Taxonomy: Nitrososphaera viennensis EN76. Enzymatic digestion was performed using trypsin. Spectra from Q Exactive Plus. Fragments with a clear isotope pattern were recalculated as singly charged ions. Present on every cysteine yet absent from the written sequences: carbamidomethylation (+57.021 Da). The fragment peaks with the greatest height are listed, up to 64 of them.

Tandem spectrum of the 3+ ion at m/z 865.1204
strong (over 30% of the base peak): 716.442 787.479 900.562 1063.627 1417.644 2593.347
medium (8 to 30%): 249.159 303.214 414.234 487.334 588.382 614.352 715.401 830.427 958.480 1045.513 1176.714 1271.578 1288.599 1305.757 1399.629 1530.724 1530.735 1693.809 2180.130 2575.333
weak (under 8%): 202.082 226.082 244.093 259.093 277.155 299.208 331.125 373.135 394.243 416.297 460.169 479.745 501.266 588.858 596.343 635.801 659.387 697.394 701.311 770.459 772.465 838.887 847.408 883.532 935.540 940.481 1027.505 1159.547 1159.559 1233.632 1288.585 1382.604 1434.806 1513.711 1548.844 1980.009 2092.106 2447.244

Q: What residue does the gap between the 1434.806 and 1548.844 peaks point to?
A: The spacing of 114.038 matches asparagine (N), whose residue mass is 114.043.

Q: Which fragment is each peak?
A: 303.214 [y2] | 416.297 [y3] | 487.334 [y4] | 588.382 [y5] | 716.442 [y6] | 787.479 [y7] | 394.243 [y7++] | 900.562 [y8] | 1063.627 [y9] | 1176.714 [y10] | 588.858 [y10++] | 1305.757 [y11] | 1434.806 [y12] | 1548.844 [y13] | 1980.009 [y17] | 2180.130 [y19] | 299.208 [b3] | 414.234 [b4] | 501.266 [b5] | 614.352 [b6] | 715.401 [b7] | 830.427 [b8] | 958.480 [b9] | 479.745 [b9++] | 1045.513 [b10] | 1159.559 [b11] | 1288.599 [b12] | 1417.644 [b13] | 1530.724 [b14] | 1693.809 [b15] | 847.408 [b15++] | 2447.244 [b22] | 770.459 [y7-NH3] | 883.532 [y8-NH3] | 596.343 [b6-H2O] | 697.394 [b7-H2O] | 940.481 [b9-H2O] | 1027.505 [b10-H2O] | 1271.578 [b12-NH3] | 635.801 [b12-H2O++] | 1399.629 [b13-H2O] | 1513.711 [b14-NH3] | 838.887 [b15-NH3++] | 2593.347 [precursor] | 202.082 [internal SN] | 244.093 [internal DQ] | 249.159 [internal LY-CO] | 259.093 [internal EE] | 277.155 [internal LY] | 331.125 [internal DQS] | 373.135 [internal NEE] | 460.169 [internal SNEE]

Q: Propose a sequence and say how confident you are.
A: KGIDSLTDQSNEELYLAQTALRK
Reliability: 99%

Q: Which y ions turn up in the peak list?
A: y2, y3, y4, y5, y6, y7, y8, y9, y10, y11, y12, y13, y17 and y19.

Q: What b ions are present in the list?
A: b3, b4, b5, b6, b7, b8, b9, b10, b11, b12, b13, b14, b15 and b22.

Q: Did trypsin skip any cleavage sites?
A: Number missed: 2, directly after K1 and R22.

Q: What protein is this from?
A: Roadblock/LAMTOR2 domain-containing protein (NVIE_023410, A0A060HN49), residues 36 to 58.